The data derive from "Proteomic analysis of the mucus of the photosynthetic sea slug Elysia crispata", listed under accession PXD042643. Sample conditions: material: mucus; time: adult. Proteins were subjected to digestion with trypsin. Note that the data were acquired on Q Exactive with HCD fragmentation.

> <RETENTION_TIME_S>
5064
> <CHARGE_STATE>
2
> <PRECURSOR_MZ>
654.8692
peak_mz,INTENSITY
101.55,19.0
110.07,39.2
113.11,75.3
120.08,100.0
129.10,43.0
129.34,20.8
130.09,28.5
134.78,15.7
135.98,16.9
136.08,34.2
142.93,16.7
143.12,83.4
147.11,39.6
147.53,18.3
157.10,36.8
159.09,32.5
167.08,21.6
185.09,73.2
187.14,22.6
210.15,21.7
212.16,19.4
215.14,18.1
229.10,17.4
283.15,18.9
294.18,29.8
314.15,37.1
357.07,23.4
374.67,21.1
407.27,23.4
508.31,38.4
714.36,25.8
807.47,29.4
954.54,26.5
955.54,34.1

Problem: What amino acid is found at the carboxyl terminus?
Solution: It is lysine (K).

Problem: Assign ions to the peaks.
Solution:
147.11  y1
294.18  y2
407.27  y3
508.31  y4
807.47  y6
954.54  y7
129.10  y1-H2O
130.09  y1-NH3
143.12  a2
120.08  imm(F)
159.09  imm(W)

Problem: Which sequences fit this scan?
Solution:
* GIPSFWLTIFK, high

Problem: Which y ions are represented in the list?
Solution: y1, y2, y3, y4, y6 and y7.